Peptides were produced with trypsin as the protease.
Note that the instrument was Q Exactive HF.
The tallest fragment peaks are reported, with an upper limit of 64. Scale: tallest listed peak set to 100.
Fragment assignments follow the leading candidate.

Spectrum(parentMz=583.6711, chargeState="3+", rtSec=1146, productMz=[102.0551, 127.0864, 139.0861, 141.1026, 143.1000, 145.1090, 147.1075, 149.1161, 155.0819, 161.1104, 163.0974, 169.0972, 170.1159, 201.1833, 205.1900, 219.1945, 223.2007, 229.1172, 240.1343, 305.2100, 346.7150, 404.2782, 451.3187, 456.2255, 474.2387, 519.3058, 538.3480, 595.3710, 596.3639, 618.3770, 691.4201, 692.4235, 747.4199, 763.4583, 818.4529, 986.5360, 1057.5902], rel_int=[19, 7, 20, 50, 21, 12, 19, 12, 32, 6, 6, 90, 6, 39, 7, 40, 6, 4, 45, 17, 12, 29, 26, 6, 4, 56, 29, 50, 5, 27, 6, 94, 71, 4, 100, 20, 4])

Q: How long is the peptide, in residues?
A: A total of 12 residues.

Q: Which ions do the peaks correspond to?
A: 451.32 y1, 538.35 y2, 595.37 y3, 692.42 y4, 346.72 y4(2+), 763.46 y5, 404.28 b1, 519.31 b2, 618.38 b3, 747.42 b4, 818.45 b5, 986.54 b7, 1057.59 b8, 127.09 int. PG-CO, 141.10 int. AP-CO, 155.08 int. PG, 169.10 int. AP, 229.12 int. VE, 240.13 int. APA, 102.06 immonium E, 305.21 tag ion

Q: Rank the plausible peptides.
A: (itraq8)-VDVEAPAAPGSK(itraq8) (prob. 99%)

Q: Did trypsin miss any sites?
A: No, none.

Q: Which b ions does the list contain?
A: b1, b2, b3, b4, b5, b7 and b8.

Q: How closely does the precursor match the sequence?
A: With a calculated m/z of 583.6716, the error comes to -0.9 ppm.

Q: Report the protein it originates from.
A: Ras-related protein Rab-3 (A0A3Q1G0L2), residues 190 to 201 (other genes whose proteins hold it: 1).